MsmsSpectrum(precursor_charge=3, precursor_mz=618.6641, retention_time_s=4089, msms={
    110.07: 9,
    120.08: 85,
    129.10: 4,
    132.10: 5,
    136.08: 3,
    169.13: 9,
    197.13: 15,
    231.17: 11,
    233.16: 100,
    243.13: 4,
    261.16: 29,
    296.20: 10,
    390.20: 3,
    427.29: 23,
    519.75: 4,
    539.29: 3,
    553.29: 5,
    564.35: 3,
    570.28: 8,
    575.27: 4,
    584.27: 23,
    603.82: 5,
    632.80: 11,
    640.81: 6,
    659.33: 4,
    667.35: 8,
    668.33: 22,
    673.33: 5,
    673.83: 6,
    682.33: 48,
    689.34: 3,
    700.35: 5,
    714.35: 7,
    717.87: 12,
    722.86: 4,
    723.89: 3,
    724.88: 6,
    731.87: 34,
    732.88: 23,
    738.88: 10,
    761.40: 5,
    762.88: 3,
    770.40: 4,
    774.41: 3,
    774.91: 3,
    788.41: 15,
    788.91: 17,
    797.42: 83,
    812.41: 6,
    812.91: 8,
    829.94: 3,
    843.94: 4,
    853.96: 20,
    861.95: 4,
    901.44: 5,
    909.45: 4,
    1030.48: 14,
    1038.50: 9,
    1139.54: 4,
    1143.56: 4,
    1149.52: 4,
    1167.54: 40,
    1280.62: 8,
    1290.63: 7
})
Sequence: FLEEATRVSQEHPVVL
Probability: 0.99
Modifications: none
From protein: Carbamoyl-phosphate synthase [ammonia], mitochondrial (CPS1, P31327)
Observed mass: 1852.970 Da
Residues the ladder does not order: E4-E11
Marked peaks: 110.07 H immonium | 120.08 F immonium | 132.10 y1 | 169.13 int PV-CO | 197.13 int PV | 231.17 y2 | 233.16 a2 | 243.13 int LE | 261.16 b2 | 296.20 int PVV | 390.20 b3 | 427.29 y4 | 564.35 y5 | 714.35 b12++ | 723.89 y13-H2O++ | 762.88 b13++ | 788.41 y14-H2O++ | 788.91 y14-H2O++ 13C | 797.42 y14++ | 812.41 b14++ | 812.91 b14++ 13C | 853.96 y15++ | 861.95 b15++ | 1290.63 b11

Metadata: The sample originates from Homo sapiens. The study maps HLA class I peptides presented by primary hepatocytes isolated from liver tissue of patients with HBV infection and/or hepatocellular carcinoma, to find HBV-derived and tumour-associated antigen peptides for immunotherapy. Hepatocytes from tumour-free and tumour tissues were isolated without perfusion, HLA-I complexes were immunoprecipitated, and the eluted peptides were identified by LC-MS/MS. Experimental condition: extract: HLA-I bound peptides (immunoprecipitation). The peptides went into the measurement without being digested by a protease. Instrument = Orbitrap Fusion Lumos; fragmentation = HCD.